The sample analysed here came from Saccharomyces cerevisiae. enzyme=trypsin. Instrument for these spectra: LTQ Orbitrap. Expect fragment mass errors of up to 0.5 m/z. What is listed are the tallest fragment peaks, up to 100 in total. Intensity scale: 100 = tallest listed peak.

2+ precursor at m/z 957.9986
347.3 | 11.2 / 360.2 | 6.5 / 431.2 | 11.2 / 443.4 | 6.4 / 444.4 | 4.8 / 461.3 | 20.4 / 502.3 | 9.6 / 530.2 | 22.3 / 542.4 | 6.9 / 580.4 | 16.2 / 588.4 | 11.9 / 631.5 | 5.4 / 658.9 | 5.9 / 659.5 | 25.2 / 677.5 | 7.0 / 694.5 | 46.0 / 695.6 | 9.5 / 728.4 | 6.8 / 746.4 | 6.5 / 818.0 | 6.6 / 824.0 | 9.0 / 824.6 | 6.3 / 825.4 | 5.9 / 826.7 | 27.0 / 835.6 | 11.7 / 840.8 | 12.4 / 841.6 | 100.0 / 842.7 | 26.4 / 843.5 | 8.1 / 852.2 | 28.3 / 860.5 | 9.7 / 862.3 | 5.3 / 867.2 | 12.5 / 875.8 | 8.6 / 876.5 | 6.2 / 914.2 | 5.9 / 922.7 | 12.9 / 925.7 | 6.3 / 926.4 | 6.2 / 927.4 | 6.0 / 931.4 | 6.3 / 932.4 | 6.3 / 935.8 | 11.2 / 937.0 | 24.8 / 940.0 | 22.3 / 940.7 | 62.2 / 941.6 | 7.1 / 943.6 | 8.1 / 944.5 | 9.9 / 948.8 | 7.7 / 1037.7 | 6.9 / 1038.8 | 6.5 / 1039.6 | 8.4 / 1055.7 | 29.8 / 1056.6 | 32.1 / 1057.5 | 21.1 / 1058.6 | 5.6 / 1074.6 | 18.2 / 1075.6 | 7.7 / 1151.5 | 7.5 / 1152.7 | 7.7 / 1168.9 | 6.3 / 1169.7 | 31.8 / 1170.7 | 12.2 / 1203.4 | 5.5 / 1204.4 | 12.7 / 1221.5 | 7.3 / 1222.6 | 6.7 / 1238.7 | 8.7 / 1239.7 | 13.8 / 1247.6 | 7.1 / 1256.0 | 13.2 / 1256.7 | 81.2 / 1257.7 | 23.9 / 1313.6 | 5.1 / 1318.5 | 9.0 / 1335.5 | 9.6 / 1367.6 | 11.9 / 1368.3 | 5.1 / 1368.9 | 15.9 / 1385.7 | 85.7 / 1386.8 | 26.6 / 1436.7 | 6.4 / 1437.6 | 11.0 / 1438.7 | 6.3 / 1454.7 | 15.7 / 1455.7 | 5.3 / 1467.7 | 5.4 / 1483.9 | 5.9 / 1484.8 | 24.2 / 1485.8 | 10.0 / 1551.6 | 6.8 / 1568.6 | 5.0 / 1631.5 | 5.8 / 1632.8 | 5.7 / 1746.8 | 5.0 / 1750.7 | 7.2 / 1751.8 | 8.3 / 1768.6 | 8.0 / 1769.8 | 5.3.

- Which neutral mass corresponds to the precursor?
  With 1.00728 as the proton mass, (m/z − 1.00728) × 2 = 1913.983 Da.

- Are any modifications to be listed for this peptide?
  Yes, it carries a heavy SILAC label on K17.

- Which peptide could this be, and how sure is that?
  1. APDFVESNTIFNLNTVK(+6.02) (confidence 0.99)

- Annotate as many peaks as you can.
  [(841.6, "y7"), (1385.7, "y12"), (1256.7, "y11"), (694.5, "y6"), (1056.6, "b10-H2O"), (1169.7, "y10"), (1055.7, "y9"), (1386.8, "y12 M+1"), (842.7, "y7 M+1"), (1484.8, "y13"), (1257.7, "y11 M+1"), (530.2, "b5"), (1074.6, "b10"), (580.4, "y5"), (1239.7, "y11-NH3"), (922.7, "y16++"), (1170.7, "y10 M+1"), (431.2, "b4"), (1485.8, "y13 M+1"), (944.5, "b9-NH3"), (860.5, "b8"), (502.3, "a5"), (695.6, "y6 M+1"), (1238.7, "y11-H2O"), (1075.6, "b10 M+1"), (1152.7, "y10-NH3"), (677.5, "y6-NH3"), (1037.7, "y9-H2O"), (728.4, "b7-H2O"), (746.4, "b7")]

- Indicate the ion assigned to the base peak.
  The signal at m/z 841.6 corresponds to y7, namely the last 7 residues (FNLNTVK), charge 1+.